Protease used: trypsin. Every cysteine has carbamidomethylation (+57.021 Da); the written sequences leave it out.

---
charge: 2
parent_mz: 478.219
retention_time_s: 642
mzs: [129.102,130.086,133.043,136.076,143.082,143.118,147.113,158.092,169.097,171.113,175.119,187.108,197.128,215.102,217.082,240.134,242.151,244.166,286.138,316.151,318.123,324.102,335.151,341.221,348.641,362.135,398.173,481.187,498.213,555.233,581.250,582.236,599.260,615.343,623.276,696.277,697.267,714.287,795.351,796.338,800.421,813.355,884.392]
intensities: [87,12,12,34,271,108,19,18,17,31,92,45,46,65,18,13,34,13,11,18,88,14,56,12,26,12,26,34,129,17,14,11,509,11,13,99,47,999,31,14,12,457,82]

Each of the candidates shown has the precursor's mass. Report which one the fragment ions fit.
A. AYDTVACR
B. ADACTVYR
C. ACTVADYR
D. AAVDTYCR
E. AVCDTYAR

The answer is D.

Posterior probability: 0.99
Assignments:
| m/z | ion |
|---|---|
| 714.287 | y5 |
| 599.260 | y4 |
| 813.355 | y6 |
| 143.082 | b2 |
| 498.213 | y3 |
| 143.118 | internal-AV-CO |
| 696.277 | y5-H2O |
| 175.119 | y1 |
| 318.123 | y2-NH3 |
| 884.392 | y7 |
| 215.102 | internal-VD |
| 335.151 | y2 |
| 697.267 | y5-NH3 |
| 187.108 | internal-VD-CO |
| 481.187 | y3-NH3 |
| 136.076 | imm Y |
| 242.151 | b3 |
| 795.351 | y6-H2O |
| 171.113 | internal-AV |
| 398.173 | y6-H2O²⁺ |
| 348.641 | y5-H2O²⁺ |
| 217.082 | internal-DT |
| 158.092 | y1-NH3 |
| 316.151 | internal-VDT |
| 324.102 | internal-YC |
| 581.250 | y4-H2O |
| 133.043 | imm C(cam) |
| 582.236 | y4-NH3 |
| 286.138 | internal-AVD |